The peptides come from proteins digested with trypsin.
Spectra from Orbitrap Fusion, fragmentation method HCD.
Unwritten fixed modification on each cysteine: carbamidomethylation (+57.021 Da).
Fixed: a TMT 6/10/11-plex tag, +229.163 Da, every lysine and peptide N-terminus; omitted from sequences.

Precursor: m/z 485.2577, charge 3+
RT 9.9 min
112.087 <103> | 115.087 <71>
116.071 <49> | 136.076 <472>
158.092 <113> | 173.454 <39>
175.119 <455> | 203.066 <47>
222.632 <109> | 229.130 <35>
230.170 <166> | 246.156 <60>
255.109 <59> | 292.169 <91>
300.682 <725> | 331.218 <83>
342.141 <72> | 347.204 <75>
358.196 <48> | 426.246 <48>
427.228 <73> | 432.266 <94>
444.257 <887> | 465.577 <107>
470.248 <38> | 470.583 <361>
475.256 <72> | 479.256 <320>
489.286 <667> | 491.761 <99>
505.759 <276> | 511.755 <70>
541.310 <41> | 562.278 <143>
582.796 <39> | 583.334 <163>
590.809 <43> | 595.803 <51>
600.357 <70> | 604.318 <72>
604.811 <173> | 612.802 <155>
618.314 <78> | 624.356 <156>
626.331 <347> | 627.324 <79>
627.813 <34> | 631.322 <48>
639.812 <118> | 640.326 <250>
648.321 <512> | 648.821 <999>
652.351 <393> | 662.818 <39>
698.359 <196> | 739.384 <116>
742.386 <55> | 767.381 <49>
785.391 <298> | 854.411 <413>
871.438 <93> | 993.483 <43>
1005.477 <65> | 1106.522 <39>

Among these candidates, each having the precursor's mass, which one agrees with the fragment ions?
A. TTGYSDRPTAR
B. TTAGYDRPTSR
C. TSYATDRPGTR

A, that is, TTGYSDRPTAR. Ion matches (b and y): 19 for A, 6 for B and 5 for C.

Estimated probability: 0.99
Fragment ions:
ion	m/z
Imm-R-17	112.087
Imm-Y	136.076
y1-17	158.092
y1	175.119
internal-SD	203.066
y4^2	222.632
y2-17	229.130
intact tag	230.170
y2	246.156
y5-17^2	292.169
y5^2	300.682
b1	331.218
y3	347.204
y6^2	358.196
y4-18	426.246
y4-17	427.228
b2	432.266
y4	444.257
parent-18^3	479.256
b3	489.286
b7^2	505.759
y9^2	511.755
y10^2	562.278
y5-17	583.334
b9-18^2	595.803
y5	600.357
b9^2	604.811
a4	624.356
b10-18^2	631.322
b10^2	640.326
b4	652.351
y6-17	698.359
b5	739.384
y7-17	785.391
b6	854.411
b7-17	993.483
y9-17	1005.477
y10-17	1106.522